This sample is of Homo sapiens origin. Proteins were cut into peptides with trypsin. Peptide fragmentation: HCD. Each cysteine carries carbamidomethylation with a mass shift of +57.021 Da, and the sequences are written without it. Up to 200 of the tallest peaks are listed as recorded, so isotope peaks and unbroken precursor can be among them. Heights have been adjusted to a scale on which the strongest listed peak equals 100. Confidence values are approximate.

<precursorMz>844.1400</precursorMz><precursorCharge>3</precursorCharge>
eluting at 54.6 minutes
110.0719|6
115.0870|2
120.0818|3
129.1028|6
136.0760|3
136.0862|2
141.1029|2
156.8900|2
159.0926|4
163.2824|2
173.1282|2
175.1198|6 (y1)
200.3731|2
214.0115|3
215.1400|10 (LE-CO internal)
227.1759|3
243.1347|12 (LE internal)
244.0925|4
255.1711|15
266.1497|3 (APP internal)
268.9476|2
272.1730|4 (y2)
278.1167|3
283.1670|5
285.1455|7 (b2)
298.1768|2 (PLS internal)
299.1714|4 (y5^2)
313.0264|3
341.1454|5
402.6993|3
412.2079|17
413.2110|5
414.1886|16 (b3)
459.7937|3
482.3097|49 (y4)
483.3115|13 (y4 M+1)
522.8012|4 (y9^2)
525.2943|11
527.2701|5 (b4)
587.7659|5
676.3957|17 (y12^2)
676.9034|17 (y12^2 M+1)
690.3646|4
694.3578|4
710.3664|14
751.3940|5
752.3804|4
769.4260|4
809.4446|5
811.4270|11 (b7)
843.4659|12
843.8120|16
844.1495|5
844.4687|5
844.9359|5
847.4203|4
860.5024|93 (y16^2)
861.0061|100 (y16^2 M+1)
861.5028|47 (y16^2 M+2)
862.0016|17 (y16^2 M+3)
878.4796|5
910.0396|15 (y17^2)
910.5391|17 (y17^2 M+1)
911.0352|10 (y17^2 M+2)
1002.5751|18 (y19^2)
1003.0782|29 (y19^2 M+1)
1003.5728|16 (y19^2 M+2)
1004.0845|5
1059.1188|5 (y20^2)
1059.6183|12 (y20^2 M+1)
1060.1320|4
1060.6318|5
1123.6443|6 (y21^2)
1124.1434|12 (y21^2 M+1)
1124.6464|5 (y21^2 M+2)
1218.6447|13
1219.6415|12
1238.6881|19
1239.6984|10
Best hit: [Acetyl]-ELELGQVPLSAPPLPPRPDLPPR
Confidence: 0.90
Theoretical neutral mass: 2529.3955 Da
Mass error: +1.1 ppm
Intensity explained: 67%
Protein match: E3 ubiquitin-protein ligase CBL-C (CBLC, Q9ULV8)
Position in protein: 423-445
Observed mass: 2529.398 Da
Order not shown by the fragments: E1-L2, G5-Q6, P8-A11, P12-L14, P15-P18, L20-P21